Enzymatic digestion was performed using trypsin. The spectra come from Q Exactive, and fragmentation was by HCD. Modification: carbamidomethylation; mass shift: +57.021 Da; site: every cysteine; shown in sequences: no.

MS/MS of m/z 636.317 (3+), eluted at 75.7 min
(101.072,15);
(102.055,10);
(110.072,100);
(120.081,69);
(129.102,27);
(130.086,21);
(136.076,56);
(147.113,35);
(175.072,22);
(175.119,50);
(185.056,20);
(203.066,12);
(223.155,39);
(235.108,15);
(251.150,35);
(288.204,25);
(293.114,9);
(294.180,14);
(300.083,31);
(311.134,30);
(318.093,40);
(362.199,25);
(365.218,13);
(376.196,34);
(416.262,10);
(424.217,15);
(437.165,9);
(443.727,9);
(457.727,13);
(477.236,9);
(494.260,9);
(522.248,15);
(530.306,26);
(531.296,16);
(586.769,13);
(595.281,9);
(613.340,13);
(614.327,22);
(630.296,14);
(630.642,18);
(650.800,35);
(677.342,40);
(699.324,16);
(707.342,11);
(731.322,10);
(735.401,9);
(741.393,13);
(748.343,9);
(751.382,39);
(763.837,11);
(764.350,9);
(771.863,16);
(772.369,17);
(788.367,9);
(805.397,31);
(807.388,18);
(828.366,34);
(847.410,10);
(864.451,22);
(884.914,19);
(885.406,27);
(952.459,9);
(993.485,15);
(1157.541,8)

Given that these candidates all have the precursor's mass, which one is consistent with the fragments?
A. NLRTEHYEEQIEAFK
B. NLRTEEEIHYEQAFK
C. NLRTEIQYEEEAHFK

The answer is NLRTEHYEEQIEAFK, option A. b and y ions that find a matching peak: 17 for A, 6 for B and 4 for C.

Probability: 0.99
Peak annotations: 147.113 (y1+), 294.180 (y2+), 365.218 (y3+), 494.260 (y4+), 735.401 (y6+), 864.451 (y7+), 993.485 (y8+), 614.327 (b5+), 751.382 (b6+), 376.196 (b6++), 457.727 (b7++), 522.248 (b8++), 586.769 (b9++), 650.800 (b10++), 707.342 (b11++), 771.863 (b12++), 807.388 (b13++), 129.102 (y1-H2O+), 130.086 (y1-NH3+), 477.236 (y4-NH3+), 847.410 (y7-NH3+), 424.217 (y7-NH3++), 630.642 (prec-NH3+++), 293.114 (internal YE), 101.072 (immonium Q), 102.055 (immonium E), 110.072 (immonium H), 120.081 (immonium F), 136.076 (immonium Y), 772.369 (b12++ isotope)
Apparently also in the isolation window: DSDFQM[Oxidation]NQLR [z=2] - 175.119 (y1+), 203.066 (b2+), 288.204 (y2+), 318.093 (b3+), 416.262 (y3+), 530.306 (y4+), 677.342 (y5+), 805.397 (y6+), 952.459 (y7+)